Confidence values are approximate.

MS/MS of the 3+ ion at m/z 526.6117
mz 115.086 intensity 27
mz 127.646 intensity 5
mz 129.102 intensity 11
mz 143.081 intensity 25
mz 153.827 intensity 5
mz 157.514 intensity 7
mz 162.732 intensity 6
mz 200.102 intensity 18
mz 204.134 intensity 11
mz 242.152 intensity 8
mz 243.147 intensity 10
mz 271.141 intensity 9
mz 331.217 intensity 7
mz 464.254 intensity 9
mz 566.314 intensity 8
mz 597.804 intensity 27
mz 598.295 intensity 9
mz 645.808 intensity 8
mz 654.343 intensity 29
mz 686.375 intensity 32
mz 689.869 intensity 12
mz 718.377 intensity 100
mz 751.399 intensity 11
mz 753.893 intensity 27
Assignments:
y2 +GK	204.134
y4 +M(ox)L	464.254
y7 +SSI	751.399
y11++	597.804
y12++ +L	654.343
y13++ +A	689.869
y14++ +G	718.377
y15++ +A	753.893
b2 +AA	143.081
b3 +G	200.102
b4 +A	271.141
y1-H2O	129.102
y14-CH4SO++	686.375
a2	115.086
a4	243.147
int(GAL)	242.152
Candidate sequences:
1. AAGALADKESSIM(ox)LGK: 99%
PTMs: oxidation on M13
Molecular formula: C66H116N18O24S
Monoisotopic mass: 1576.8131 Da
Cleavages seen: 8 of 15
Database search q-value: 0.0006
Taxon: Lepeophtheirus salmonis
Precursor neutral mass: 1576.813 Da

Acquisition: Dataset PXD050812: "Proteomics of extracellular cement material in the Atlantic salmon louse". Sampled organism(s): Lepeophtheirus salmonis. The study characterises major vault protein paralogues in the salmon louse and their expression across tissues. A single gel band at about 100 kDa from cement of adult female lice was analysed by proteomics to identify the protein. The sample: material: cement (egg string material); time: adult female; extract: SDS-PAGE gel band at 100 kDa. The digest was prepared with trypsin. Precursors were fragmented using HCD; instrument: Orbitrap Eclipse.